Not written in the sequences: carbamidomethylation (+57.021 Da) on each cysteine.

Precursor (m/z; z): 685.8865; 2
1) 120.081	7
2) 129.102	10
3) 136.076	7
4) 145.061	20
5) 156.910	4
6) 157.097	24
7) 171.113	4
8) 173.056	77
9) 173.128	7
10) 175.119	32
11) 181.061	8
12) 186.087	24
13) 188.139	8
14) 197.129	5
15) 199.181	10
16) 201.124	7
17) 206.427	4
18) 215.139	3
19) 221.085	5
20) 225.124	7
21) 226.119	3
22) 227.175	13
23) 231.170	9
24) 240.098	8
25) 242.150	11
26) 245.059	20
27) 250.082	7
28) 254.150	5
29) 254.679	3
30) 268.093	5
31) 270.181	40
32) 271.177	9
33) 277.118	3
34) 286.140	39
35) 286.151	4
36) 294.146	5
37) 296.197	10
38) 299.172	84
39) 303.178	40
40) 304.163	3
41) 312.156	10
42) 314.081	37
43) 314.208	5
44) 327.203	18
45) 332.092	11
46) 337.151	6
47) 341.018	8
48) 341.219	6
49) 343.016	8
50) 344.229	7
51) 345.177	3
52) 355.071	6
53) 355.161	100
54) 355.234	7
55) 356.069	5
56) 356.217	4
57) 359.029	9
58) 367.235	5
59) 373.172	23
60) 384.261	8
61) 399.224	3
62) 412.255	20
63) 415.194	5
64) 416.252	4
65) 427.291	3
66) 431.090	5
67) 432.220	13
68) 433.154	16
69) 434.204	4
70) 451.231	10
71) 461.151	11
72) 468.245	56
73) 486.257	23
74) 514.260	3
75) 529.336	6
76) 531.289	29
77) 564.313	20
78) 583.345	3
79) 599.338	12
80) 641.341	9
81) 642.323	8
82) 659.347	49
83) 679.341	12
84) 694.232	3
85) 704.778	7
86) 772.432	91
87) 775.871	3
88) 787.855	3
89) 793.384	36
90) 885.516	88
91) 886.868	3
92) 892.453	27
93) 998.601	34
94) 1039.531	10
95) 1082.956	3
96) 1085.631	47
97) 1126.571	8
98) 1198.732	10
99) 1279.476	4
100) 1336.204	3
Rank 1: [Carbamyl]-ELSLLLQVEQR
ID confidence: 0.99
Calculated monoisotopic mass: 1369.7565 Da; Mass error: +1.4 ppm; Backbone bonds with an ion: 10 of 10; Order not shown by the fragments: none
Fragment assignments:
* 355.161 = b3-H2O+
* 772.432 = y6+
* 885.516 = y7+
* 173.056 = b1+
* 468.245 = b4-H2O+
* 659.347 = y5+
* 1085.631 = y9+
* 303.178 = y2+
* 286.140 = b2+
* 998.601 = y8+
* 175.119 = y1+
* 531.289 = y4+
* 373.172 = b3+
* 486.257 = b4+
* 145.061 = a1+
* 432.220 = y3+
* 227.175 = int. LL
* 599.338 = b5+
* 242.150 = int. LQ
* 199.181 = int. LL-CO
* 296.197 = int. LSL-H2O
* 641.341 = y5-H2O+
* 642.323 = y5-NH3+
* 355.234 = int. LLQ
* 173.128 = int. LS-CO
* 201.124 = int. LS
* 341.219 = int. LQV
* 415.194 = y3-NH3+
* 314.208 = int. LSL
* 286.151 = y2-NH3+
* 514.260 = y4-NH3+
* 427.291 = int. LSLL
* 345.177 = a3+

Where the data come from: This one is from Homo sapiens. The sample: clinical group: histologically normal; time: adult; material: monocytes; extract: basic reversed-phase peptide fractionation; method: basic reversed-phase fractionation, LTQ Orbitrap Elite; fraction: 23. Digestion enzyme: trypsin. How were the ions fragmented? By HCD.